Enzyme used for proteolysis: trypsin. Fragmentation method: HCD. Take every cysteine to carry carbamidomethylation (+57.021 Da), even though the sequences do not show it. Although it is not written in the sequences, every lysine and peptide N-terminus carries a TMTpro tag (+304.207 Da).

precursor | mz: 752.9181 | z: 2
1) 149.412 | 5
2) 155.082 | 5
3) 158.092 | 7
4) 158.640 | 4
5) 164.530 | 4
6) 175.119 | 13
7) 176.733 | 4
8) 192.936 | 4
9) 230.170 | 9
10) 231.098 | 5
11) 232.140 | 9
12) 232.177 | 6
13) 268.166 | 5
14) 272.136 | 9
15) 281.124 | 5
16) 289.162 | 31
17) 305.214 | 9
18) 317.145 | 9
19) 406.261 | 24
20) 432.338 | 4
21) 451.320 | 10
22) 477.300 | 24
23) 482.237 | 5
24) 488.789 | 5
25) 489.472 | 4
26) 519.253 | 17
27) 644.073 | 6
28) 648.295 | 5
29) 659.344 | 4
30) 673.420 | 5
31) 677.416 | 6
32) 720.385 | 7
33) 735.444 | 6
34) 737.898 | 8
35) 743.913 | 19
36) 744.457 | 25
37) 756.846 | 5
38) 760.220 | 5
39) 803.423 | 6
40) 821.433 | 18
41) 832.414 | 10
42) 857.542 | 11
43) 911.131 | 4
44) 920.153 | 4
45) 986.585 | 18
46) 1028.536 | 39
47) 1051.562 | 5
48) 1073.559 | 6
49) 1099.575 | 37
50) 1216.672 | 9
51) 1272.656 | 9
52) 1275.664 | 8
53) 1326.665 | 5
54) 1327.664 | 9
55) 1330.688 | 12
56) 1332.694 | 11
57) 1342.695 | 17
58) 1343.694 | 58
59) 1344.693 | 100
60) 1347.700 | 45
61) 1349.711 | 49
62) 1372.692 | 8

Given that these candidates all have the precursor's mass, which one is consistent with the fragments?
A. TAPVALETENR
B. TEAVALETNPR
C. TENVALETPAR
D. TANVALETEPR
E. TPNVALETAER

A, i.e. TAPVALETENR.

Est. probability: 99%
Annotation: y1-NH3+ at 158.09, y1+ at 175.12, int. APV at 268.17, y2-NH3+ at 272.14, y2+ at 289.16, cleaved tag at 305.21, b1+ at 406.26, b2+ at 477.30, y4+ at 519.25, y5+ at 648.30, b4+ at 673.42, parent-H2O++ at 743.91, b5+ at 744.46, y7+ at 832.41, b6+ at 857.54, b7+ at 986.59, y9+ at 1028.54, y10+ at 1099.58, b9+ at 1216.67